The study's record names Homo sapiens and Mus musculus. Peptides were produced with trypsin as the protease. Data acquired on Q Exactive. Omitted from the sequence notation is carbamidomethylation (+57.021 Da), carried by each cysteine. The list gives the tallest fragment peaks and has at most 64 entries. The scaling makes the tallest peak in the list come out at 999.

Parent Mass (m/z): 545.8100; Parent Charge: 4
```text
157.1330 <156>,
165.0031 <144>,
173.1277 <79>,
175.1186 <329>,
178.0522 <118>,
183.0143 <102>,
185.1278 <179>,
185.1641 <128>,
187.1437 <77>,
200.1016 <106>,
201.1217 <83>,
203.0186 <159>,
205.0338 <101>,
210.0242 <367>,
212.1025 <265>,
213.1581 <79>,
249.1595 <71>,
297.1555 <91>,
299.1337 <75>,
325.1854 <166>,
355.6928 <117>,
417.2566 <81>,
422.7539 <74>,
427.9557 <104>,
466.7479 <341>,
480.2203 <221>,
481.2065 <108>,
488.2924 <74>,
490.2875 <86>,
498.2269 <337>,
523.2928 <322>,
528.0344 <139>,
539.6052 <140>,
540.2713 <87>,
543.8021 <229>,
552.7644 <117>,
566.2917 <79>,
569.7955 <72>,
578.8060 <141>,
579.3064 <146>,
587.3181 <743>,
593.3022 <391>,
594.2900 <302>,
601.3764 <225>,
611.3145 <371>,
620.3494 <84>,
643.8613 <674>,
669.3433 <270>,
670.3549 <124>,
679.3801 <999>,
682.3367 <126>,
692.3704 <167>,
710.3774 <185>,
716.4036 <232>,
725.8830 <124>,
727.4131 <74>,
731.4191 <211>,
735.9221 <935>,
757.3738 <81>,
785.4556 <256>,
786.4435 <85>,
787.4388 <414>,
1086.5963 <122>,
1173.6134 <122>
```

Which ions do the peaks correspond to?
{"175.1186": "y1", "417.2566": "y3", "488.2924": "y4", "601.3764": "y5", "716.4036": "y6", "787.4388": "y7", "1086.5963": "y10", "543.8021": "y10 2+", "587.3181": "y11 2+", "643.8613": "y12 2+", "679.3801": "y13 2+", "735.9221": "y14 2+", "785.4556": "y15 2+", "200.1016": "b2", "498.2269": "b5", "611.3145": "b6", "710.3774": "b7", "578.8060": "y11-NH3 2+", "727.4131": "y14-NH3 2+", "480.2203": "b5-H2O", "481.2065": "b5-NH3", "593.3022": "b6-H2O", "594.2900": "b6-NH3", "692.3704": "b7-H2O", "157.1330": "int. IA-CO", "173.1277": "int. LS-CO", "185.1278": "int. IA", "185.1641": "int. IV-CO", "201.1217": "int. LS", "212.1025": "int. PN", "213.1581": "int. IV", "299.1337": "int. SPN", "325.1854": "int. PNI", "579.3064": "y11-NH3 2+ iso1"}

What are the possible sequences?
QASPNIVIALSGNKADLANKR - 99%

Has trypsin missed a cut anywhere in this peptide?
2 altogether: after K14 and K20.